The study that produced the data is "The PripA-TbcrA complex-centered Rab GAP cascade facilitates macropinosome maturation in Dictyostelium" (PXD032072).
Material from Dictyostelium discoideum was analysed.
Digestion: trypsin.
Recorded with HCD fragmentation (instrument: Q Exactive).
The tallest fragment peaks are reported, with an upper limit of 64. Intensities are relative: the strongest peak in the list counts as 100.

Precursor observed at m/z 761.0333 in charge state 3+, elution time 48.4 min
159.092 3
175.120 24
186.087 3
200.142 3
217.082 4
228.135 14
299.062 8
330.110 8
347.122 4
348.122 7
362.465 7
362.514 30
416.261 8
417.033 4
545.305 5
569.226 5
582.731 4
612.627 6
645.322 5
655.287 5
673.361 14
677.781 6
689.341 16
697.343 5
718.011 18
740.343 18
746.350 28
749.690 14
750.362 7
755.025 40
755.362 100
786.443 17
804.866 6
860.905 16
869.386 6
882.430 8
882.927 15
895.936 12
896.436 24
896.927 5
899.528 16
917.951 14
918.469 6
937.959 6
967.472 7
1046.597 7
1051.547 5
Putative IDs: no peptide assigned